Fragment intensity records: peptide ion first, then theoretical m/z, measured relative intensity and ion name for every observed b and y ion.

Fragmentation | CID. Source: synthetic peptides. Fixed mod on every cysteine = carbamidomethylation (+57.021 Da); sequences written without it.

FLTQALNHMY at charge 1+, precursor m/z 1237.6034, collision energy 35
450.181 ... 60 [y3]
561.303 ... 40 [b5]
564.224 ... 130 [y4]
674.387 ... 40 [b6]
677.308 ... 90 [y5]
748.345 ... 90 [y6]
788.430 ... 40 [b7]
876.403 ... 20 [y7]
925.489 ... 699 [b8]
977.451 ... 140 [y8]
1056.530 ... 999 [b9]

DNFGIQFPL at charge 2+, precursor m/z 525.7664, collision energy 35
229.155 ... 260 [y2]
230.077 ... 60 [b2]
376.223 ... 509 [y3]
377.146 ... 220 [b3]
434.167 ... 80 [b4]
504.282 ... 999 [y4]
547.251 ... 410 [b5]
617.366 ... 30 [y5]
674.387 ... 70 [y6]
675.310 ... 400 [b6]
821.456 ... 40 [y7]
822.378 ... 230 [b7]
919.431 ... 90 [b8]

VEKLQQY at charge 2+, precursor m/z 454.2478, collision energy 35
182.081 ... 320 [y1]
229.118 ... 450 [b2]
299.682 ... 10 [b5^2+]
310.140 ... 240 [y2]
340.192 ... 20 [y5^2+]
357.213 ... 70 [b3]
363.711 ... 320 [b6^2+]
438.198 ... 70 [y3]
470.297 ... 100 [b4]
551.282 ... 120 [y4]
598.356 ... 360 [b5]
679.377 ... 999 [y5]
726.414 ... 509 [b6]
808.420 ... 180 [y6]

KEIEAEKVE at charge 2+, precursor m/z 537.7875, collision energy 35
247.129 ... 207 [y2]
258.145 ... 138 [b2]
352.677 ... 138 [y6^2+]
371.229 ... 103 [b3]
375.224 ... 138 [y3]
409.219 ... 69 [y7^2+]
414.727 ... 69 [b7^2+]
464.261 ... 999 [b8^2+]
473.740 ... 138 [y8^2+]
500.271 ... 103 [b4]
504.266 ... 723 [y4]
571.309 ... 241 [b5]
575.304 ... 276 [y5]
700.351 ... 207 [b6]
704.346 ... 207 [y6]
817.430 ... 551 [y7]
828.446 ... 620 [b7]
927.515 ... 69 [b8]
946.473 ... 517 [y8]

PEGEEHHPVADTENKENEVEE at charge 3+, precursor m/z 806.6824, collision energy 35
277.103 ... 20 [y2]
376.171 ... 30 [y3]
408.667 ... 30 [b7^2+]
413.167 ... 20 [b4]
457.194 ... 10 [b8^2+]
506.728 ... 80 [b9^2+]
542.209 ... 100 [b5]
599.760 ... 250 [b11^2+]
650.284 ... 30 [b12^2+]
679.268 ... 80 [b6]
703.799 ... 20 [y12^2+]
714.805 ... 280 [b13^2+]
748.300 ... 80 [y6]
753.334 ... 70 [y13^2+]
771.826 ... 90 [b14^2+]
816.327 ... 110 [b7]
835.874 ... 30 [b15^2+]
870.390 ... 50 [y15^2+]
900.395 ... 40 [b16^2+]
938.919 ... 30 [y16^2+]
957.417 ... 60 [b17^2+]
990.437 ... 60 [y8]
1003.440 ... 40 [y17^2+]
1012.448 ... 30 [b9]
1021.938 ... 250 [b18^2+]
1071.472 ... 999 [b19^2+]
1083.485 ... 20 [b10]
1096.472 ... 190 [y19^2+]
1119.480 ... 30 [y9]
1135.993 ... 370 [b20^2+]
1160.994 ... 20 [y20^2+]
1198.512 ... 20 [b11]
1220.528 ... 60 [y10]
1335.555 ... 20 [y11]
1406.592 ... 40 [y12]

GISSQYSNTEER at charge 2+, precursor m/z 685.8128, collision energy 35
258.145 ... 60 [b3]
304.162 ... 100 [y2]
345.177 ... 20 [b4]
433.204 ... 120 [y3]
473.235 ... 160 [b5]
513.728 ... 50 [y8^2+]
534.252 ... 200 [y4]
557.244 ... 120 [y9^2+]
600.760 ... 749 [y10^2+]
636.299 ... 290 [b6]
648.295 ... 250 [y5]
723.331 ... 80 [b7]
735.327 ... 779 [y6]
837.374 ... 50 [b8]
898.390 ... 999 [y7]
938.421 ... 60 [b9]
1026.449 ... 210 [y8]
1067.464 ... 70 [b10]
1113.481 ... 130 [y9]
1196.507 ... 60 [b11]
1200.513 ... 160 [y10]

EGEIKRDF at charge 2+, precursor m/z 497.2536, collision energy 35
166.086 ... 59 [y1]
316.114 ... 118 [b3]
339.700 ... 294 [y5^2+]
357.201 ... 118 [b6^2+]
404.222 ... 59 [y6^2+]
414.714 ... 999 [b7^2+]
432.732 ... 705 [y7^2+]
437.214 ... 235 [y3]
565.309 ... 294 [y4]
678.393 ... 176 [y5]
828.421 ... 59 [b7]